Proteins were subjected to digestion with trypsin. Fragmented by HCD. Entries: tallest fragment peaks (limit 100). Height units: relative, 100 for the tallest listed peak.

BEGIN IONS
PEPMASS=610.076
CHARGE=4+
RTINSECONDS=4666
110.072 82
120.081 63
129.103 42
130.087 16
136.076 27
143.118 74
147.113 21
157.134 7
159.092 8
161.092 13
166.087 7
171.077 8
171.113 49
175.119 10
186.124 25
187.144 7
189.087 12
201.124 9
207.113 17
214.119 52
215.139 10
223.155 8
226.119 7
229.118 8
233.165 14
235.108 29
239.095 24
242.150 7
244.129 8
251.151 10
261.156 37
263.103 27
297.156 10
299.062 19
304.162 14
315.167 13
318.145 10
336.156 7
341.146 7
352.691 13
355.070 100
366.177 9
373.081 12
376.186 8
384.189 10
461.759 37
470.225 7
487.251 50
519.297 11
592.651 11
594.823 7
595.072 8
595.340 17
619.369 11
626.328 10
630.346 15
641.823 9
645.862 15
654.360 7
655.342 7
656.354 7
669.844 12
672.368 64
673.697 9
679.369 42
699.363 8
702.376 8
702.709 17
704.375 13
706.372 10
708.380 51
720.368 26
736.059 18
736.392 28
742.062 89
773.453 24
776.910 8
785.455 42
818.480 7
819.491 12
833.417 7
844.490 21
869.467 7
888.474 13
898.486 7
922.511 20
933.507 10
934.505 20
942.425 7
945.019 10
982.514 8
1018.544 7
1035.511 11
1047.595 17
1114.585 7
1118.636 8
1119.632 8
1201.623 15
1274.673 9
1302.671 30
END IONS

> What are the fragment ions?
- y1, 147.113
- y2, 261.156
- y4, 487.251
- y4^2+, 244.129
- y6, 672.368
- y7, 785.455
- y8, 922.511
- y8^2+, 461.759
- y11^2+, 595.340
- y12^2+, 645.862
- y16^2+, 888.474
- y16^3+, 592.651
- y17^2+, 945.019
- y17^3+, 630.346
- y18^2+, 1018.544
- y18^3+, 679.369
- y19^3+, 708.380
- y20^3+, 742.062
- b2, 214.119
- b3, 315.167
- y1-H2O, 129.103
- y1-NH3, 130.087
- y4-NH3, 470.225
- y6-H2O, 654.360
- y6-NH3, 655.342
- b3-H2O, 297.156
- b4-H2O, 384.189
- a2, 186.124
- int GL-CO, 143.118
- int TS-CO, 161.092
- int TS-H2O, 171.077
- int GL, 171.113
- int IT-CO, 187.144
- int TS, 189.087
- int SF-CO, 207.113
- int IT, 215.139
- int LH-CO, 223.155
- int SF, 235.108
- int LH, 251.151
- int TSF-H2O, 318.145
- int TSF, 336.156
- int PEN, 341.146
- immonium H, 110.072
- immonium F, 120.081

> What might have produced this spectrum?
(+43.01)-GITSFLVDRDTPGLHIGKPENK (0.99)

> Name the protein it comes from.
Short/branched chain specific acyl-CoA dehydrogenase, mitochondrial (ACADSB, P45954), residues 231 to 252.